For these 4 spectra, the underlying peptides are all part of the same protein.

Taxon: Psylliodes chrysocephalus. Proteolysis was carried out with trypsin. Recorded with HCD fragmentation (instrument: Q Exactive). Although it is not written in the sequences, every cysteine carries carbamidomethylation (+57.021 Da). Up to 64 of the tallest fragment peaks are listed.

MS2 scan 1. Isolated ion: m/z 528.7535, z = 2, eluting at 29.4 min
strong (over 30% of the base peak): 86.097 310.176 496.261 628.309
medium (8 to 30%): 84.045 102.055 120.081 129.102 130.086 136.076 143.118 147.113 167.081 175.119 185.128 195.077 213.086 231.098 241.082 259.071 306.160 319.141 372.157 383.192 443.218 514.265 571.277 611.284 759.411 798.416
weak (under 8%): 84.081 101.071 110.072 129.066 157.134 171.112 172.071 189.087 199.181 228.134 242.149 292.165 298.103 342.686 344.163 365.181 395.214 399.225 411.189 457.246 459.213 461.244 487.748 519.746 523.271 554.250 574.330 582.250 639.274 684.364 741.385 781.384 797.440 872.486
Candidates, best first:
1. EEGLNGFYK | confident
Identified fragments:
| m/z | ion |
|---|---|
| 84.045 | imm E-H2O |
| 84.081 | imm K-NH3 |
| 86.097 | imm L/I |
| 102.055 | a1 |
| 120.081 | imm F |
| 129.102 | y1-H2O |
| 130.086 | y1-NH3 |
| 136.076 | imm Y |
| 143.118 | internal GL-CO |
| 147.113 | y1 |
| 171.112 | internal GL |
| 172.071 | internal NG |
| 228.134 | internal LN |
| 231.098 | a2 |
| 241.082 | b2-H2O |
| 292.165 | y2-H2O |
| 298.103 | b3-H2O |
| 310.176 | y2 |
| 319.141 | internal NGF |
| 411.189 | b4-H2O |
| 457.246 | y3 |
| 514.265 | y4 |
| 519.746 | precursor-H2O^2+ |
| 582.250 | b6-H2O |
| 611.284 | y5-NH3 |
| 628.309 | y5 |
| 741.385 | y6 |
| 781.384 | y7-NH3 |
| 798.416 | y7 |

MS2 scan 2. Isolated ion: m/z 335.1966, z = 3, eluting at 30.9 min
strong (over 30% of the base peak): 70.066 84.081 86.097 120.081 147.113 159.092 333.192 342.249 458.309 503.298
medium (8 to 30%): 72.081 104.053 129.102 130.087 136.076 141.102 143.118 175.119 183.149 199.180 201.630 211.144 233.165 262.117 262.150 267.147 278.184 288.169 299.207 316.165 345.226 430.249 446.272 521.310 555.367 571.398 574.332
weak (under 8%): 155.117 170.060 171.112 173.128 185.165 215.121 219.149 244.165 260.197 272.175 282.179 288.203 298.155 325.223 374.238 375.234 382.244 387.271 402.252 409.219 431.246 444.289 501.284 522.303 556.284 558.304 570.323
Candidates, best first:
1. KLGMAGLWK | confident
Identified fragments:
| m/z | ion |
|---|---|
| 84.081 | imm K-NH3 |
| 86.097 | imm L/I |
| 104.053 | imm M |
| 129.102 | y1-H2O |
| 130.087 | y1-NH3 |
| 141.102 | b3-H2O^2+ |
| 147.113 | y1 |
| 159.092 | imm W |
| 282.179 | b3-NH3 |
| 299.207 | b3 |
| 316.165 | y2-NH3 |
| 333.192 | y2 |
| 402.252 | a4 |
| 430.249 | b4 |
| 446.272 | y3 |
| 501.284 | b5 |
| 503.298 | y4 |
| 558.304 | b6 |
| 574.332 | y5 |

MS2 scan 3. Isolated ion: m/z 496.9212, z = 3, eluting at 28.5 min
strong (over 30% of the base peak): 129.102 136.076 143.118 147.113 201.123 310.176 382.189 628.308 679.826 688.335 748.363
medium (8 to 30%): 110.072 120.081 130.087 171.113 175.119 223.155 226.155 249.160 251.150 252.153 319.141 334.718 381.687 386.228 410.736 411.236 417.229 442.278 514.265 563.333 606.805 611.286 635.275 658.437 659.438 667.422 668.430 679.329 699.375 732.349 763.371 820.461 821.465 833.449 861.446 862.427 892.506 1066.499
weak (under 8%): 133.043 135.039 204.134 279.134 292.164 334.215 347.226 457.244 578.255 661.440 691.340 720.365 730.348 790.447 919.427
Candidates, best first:
1. IYREEGLNGFYK | confident
Identified fragments:
| m/z | ion |
|---|---|
| 120.081 | imm F |
| 129.102 | y1-H2O |
| 130.087 | y1-NH3 |
| 136.076 | imm Y |
| 143.118 | internal GL-CO |
| 147.113 | y1 |
| 171.113 | internal GL |
| 249.160 | a2 |
| 292.164 | y2-H2O |
| 310.176 | y2 |
| 319.141 | internal NGF |
| 457.244 | y3 |
| 514.265 | y4 |
| 578.255 | internal YREE |
| 606.805 | y10^2+ |
| 611.286 | y5-NH3 |
| 628.308 | y5 |
| 679.329 | y11-H2O^2+ |
| 679.826 | y11-NH3^2+ |
| 688.335 | y11^2+ |
| 691.340 | b5 |
| 720.365 | a6 |
| 730.348 | b6-H2O |
| 748.363 | b6 |
| 833.449 | a7 |
| 861.446 | b7 |

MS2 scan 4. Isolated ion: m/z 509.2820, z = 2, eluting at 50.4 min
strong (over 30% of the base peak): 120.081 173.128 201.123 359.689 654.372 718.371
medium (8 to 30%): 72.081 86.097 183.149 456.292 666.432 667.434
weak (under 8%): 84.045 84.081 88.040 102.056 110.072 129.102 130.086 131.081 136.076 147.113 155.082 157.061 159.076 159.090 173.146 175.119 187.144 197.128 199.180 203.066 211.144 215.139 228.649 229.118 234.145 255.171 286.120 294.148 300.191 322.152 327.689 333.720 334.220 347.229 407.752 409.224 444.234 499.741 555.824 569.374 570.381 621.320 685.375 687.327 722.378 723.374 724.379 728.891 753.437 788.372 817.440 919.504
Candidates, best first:
1. SLVPLWM(ox)R | fairly confident
Identified fragments:
| m/z | ion |
|---|---|
| 72.081 | imm V |
| 86.097 | imm L/I |
| 159.090 | imm W |
| 173.128 | a2 |
| 175.119 | y1 |
| 183.149 | internal PL-CO |
| 197.128 | internal VP |
| 201.123 | b2 |
| 211.144 | internal PL |
| 300.191 | b3 |
| 322.152 | y2 |
| 327.689 | y5-CH4SO^2+ |
| 359.689 | y5^2+ |
| 409.224 | y6^2+ |
| 444.234 | y3-CH4SO |
| 621.320 | y4 |
| 654.372 | y5-CH4SO |
| 718.371 | y5 |
| 753.437 | y6-CH4SO |
| 817.440 | y6 |

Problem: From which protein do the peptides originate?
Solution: Phosphate carrier protein, mitochondrial (PSYICH_LOCUS10492, A0A9P0CVK1).

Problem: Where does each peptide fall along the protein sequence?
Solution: IYREEGLNGFYK (203-214), EEGLNGFYK (206-214), SLVPLWMR (215-222), KLGMAGLWK (301-309).

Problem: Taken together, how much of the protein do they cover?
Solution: The peptides include 29 of the 358 residues of the protein (8%).